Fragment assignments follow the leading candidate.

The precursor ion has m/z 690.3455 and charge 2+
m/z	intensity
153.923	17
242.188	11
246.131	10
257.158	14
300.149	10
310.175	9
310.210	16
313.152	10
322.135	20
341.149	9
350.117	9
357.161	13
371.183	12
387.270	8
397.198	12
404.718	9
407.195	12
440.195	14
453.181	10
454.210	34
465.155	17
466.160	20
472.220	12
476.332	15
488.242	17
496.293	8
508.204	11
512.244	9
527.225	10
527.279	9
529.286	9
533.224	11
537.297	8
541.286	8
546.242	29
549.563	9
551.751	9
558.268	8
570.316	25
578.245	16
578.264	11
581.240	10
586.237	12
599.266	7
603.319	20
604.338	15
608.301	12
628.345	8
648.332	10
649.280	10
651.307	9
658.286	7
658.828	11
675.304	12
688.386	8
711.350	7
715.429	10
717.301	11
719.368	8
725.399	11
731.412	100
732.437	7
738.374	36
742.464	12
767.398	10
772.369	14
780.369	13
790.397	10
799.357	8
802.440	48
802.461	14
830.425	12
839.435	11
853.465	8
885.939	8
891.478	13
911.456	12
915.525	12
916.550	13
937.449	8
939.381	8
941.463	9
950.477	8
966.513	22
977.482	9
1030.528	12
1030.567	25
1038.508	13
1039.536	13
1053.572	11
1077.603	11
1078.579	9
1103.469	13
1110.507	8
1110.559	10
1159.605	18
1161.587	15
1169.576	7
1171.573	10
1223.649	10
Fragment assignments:
731.412  y6
802.440  y7 +A
915.525  y8 +L
1030.567  y9 +D
1159.605  y10 +E
465.155  b3 +[Carbamidomethyl]-YED
578.245  b4 +L
649.280  b5 +A
242.188  y2-H2O
322.135  a2
Top hit: [Carbamidomethyl]-YEDLAPC[Carbamidomethyl]ITLK
Assignment confidence: probable, 90%
Next best: none found
Formula: C61H98N14O20S; Calculated mass: 1378.6803 Da; Precursor error: -2.8 ppm; Matched intensity: 21%; Bond coverage: 5 of 10; Source protein: Tripeptidyl-peptidase 2 (Tpp2, Q64514); Location: 781-791

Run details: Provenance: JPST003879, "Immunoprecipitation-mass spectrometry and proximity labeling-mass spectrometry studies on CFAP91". The specimen is from Mus musculus. The protein sample was treated with trypsin for digestion.